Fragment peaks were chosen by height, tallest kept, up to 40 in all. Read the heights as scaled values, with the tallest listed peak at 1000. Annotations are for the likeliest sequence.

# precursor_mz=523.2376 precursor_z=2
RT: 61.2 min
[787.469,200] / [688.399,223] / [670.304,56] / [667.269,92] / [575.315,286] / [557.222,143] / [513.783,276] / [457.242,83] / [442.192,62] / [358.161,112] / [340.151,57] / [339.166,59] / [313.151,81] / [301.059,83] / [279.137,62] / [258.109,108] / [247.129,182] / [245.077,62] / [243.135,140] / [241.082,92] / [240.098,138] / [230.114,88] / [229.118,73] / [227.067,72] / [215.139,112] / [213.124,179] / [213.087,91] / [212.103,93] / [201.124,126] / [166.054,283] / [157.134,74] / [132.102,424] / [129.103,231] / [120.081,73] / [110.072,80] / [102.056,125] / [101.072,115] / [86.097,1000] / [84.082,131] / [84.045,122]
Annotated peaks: 132.10 -> y1; 247.13 -> y2; 245.08 -> b2; 358.16 -> b3; 670.30 -> b6; 229.12 -> y2-H2O; 227.07 -> b2-H2O; 340.15 -> b3-H2O; 102.06 -> a1; 313.15 -> int TNP; 442.19 -> int TNPE; 84.05 -> imm(E-H2O); 86.10 -> imm(L/I)
Candidates, best first: {"EDLTNPEDI": 0.65, "IEDPSQEDL": 0.20}
More than one sequence is compatible with the scan.
Observed mass: 1044.461 Da

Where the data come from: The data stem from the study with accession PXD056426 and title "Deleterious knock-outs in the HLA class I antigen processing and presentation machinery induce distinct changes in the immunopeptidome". Origin (species): Homo sapiens. The peptides went into the measurement without being digested by a protease. Instrument: Q Exactive HF (fragmentation by HCD).